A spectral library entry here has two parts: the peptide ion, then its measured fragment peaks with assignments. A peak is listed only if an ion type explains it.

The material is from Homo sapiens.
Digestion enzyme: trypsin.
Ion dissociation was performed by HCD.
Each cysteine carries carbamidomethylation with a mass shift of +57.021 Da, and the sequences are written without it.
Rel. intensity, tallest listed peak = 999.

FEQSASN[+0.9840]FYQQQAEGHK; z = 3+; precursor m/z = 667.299
m/z:147.113 y:237 annotation:y1
m/z:159.076 y:63 annotation:internal SA
m/z:198.088 y:74 annotation:internal QS-18
m/z:216.097 y:67 annotation:internal QS
m/z:249.123 y:999 annotation:a2
m/z:277.118 y:594 annotation:b2
m/z:292.130 y:147 annotation:internal YQ
m/z:341.194 y:293 annotation:y3
m/z:405.178 y:235 annotation:b3
m/z:470.237 y:198 annotation:y4
m/z:541.273 y:417 annotation:y5
m/z:618.296 y:284 annotation:y10^2+
m/z:618.793 y:302 annotation:y10^2+ 13C
m/z:652.309 y:169 annotation:y6-17
m/z:675.806 y:244 annotation:y11^2+
m/z:710.313 y:159 annotation:y12-18^2+
m/z:719.325 y:328 annotation:y12^2+
m/z:779.378 y:74 annotation:y7-18
m/z:780.360 y:299 annotation:y7-17
m/z:797.391 y:375 annotation:y7
m/z:798.369 y:329 annotation:y14^2+
m/z:853.880 y:352 annotation:y15-17^2+
m/z:908.421 y:253 annotation:y8-17
m/z:925.439 y:211 annotation:y8
m/z:1088.507 y:424 annotation:y9
m/z:1235.573 y:82 annotation:y10
m/z:1236.580 y:94 annotation:y10 13C
m/z:1350.608 y:92 annotation:y11
Estimated confidence: 99%

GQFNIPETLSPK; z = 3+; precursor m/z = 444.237
m/z:120.081 y:270 annotation:immonium F
m/z:129.102 y:89 annotation:y1-18
m/z:147.113 y:91 annotation:y1
m/z:169.061 y:387 annotation:b2-17
m/z:186.087 y:579 annotation:b2
m/z:199.108 y:156 annotation:internal PE-28
m/z:200.140 y:122 annotation:internal NI-28
m/z:226.155 y:111 annotation:y2-18
m/z:227.103 y:269 annotation:internal PE
m/z:228.134 y:51 annotation:internal NI
m/z:234.124 y:70 annotation:internal FN-28
m/z:244.166 y:349 annotation:y2
m/z:262.119 y:870 annotation:internal FN
m/z:310.141 y:48 annotation:internal PET-18
m/z:328.151 y:64 annotation:internal PET
m/z:331.198 y:320 annotation:y3
m/z:333.155 y:125 annotation:b3
m/z:375.203 y:111 annotation:internal FNI
m/z:377.211 y:105 annotation:y7-18^2+
m/z:386.216 y:193 annotation:y7^2+
m/z:426.271 y:85 annotation:y4-18
m/z:430.172 y:230 annotation:b4-17
m/z:447.198 y:276 annotation:b4
m/z:527.320 y:59 annotation:y5-18
m/z:532.287 y:57 annotation:a5
m/z:543.257 y:257 annotation:b5-17
m/z:545.330 y:660 annotation:y5
m/z:560.283 y:247 annotation:b5
m/z:656.363 y:178 annotation:y6-18
m/z:674.373 y:405 annotation:y6
m/z:753.414 y:405 annotation:y7-18
m/z:771.425 y:999 annotation:y7
Estimated confidence: 99%

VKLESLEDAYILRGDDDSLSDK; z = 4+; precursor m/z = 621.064
m/z:129.102 y:862 annotation:y1-18
m/z:130.086 y:163 annotation:y1-17
m/z:136.076 y:999 annotation:immonium Y
m/z:147.113 y:246 annotation:y1
m/z:159.076 y:146 annotation:internal DA-28
m/z:173.128 y:513 annotation:internal SL-28
m/z:187.071 y:66 annotation:internal DA
m/z:201.123 y:318 annotation:internal SL
m/z:215.139 y:61 annotation:internal LE-28
m/z:227.066 y:53 annotation:internal ED-18
m/z:228.171 y:248 annotation:b2
m/z:243.135 y:241 annotation:internal LE
m/z:244.130 y:58 annotation:y2-18
m/z:245.077 y:102 annotation:internal ED
m/z:262.139 y:214 annotation:y2
m/z:312.155 y:110 annotation:internal LES-18
m/z:330.165 y:108 annotation:internal LES
m/z:349.171 y:505 annotation:y3
m/z:350.135 y:65 annotation:internal DAY
m/z:400.232 y:63 annotation:b7^2+
m/z:445.194 y:114 annotation:internal SLED
m/z:458.259 y:56 annotation:internal KLES
m/z:462.256 y:155 annotation:y4
m/z:470.299 y:251 annotation:b4
m/z:539.317 y:60 annotation:b5-18
m/z:549.287 y:559 annotation:y5
m/z:557.333 y:263 annotation:b5
m/z:610.791 y:616 annotation:y11^2+
m/z:652.405 y:129 annotation:b6-18
m/z:664.312 y:243 annotation:y6
m/z:667.332 y:813 annotation:y12^2+
m/z:670.419 y:358 annotation:b6
m/z:748.866 y:769 annotation:y13^2+
m/z:779.341 y:187 annotation:y7
m/z:784.384 y:171 annotation:y14^2+
m/z:799.448 y:189 annotation:b7
m/z:841.900 y:384 annotation:y15^2+
m/z:906.421 y:168 annotation:y16^2+
m/z:914.481 y:478 annotation:b8
m/z:951.390 y:134 annotation:y9
m/z:967.507 y:65 annotation:b9-18
m/z:985.514 y:414 annotation:b9
m/z:1130.579 y:59 annotation:b10-18
m/z:1148.579 y:141 annotation:b10
Estimated confidence: 99%